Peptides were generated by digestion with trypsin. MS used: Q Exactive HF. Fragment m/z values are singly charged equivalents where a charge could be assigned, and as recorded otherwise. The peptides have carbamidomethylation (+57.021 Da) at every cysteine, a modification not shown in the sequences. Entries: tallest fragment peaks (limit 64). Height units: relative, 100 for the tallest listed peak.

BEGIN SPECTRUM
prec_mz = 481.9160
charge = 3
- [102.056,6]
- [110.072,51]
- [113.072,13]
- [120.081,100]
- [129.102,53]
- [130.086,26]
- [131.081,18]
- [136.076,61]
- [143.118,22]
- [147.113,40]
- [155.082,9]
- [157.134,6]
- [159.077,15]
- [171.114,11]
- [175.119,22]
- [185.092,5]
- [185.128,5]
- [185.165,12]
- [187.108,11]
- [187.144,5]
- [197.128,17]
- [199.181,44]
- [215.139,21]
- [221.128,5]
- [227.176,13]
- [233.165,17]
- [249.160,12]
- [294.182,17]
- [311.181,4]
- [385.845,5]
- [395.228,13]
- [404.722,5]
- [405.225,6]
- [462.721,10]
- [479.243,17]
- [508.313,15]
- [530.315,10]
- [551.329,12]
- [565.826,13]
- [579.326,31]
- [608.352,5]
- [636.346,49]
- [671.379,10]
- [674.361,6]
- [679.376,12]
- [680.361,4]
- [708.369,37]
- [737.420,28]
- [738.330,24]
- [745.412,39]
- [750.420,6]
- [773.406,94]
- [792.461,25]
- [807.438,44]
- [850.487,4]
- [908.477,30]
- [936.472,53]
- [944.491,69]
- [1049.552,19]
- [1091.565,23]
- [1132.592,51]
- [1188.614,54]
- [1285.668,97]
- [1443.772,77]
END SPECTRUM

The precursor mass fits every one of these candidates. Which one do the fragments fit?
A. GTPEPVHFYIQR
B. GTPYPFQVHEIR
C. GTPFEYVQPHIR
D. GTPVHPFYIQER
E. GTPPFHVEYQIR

E fits best. Matching the b and y ions to the spectrum gives 5 for A, 4 for B, 4 for C, 5 for D and 9 for E.

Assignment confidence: very strong
Fragment annotation: 175.119 [y1], 579.326 [y4], 708.369 [y5], 807.438 [y6], 944.491 [y7], 1091.565 [y8], 1188.614 [y9], 1285.668 [y10], 159.077 [b2], 131.081 [a2], 479.243 [internal-PPFH], 102.056 [Imm-E], 110.072 [Imm-H], 120.081 [Imm-F], 136.076 [Imm-Y]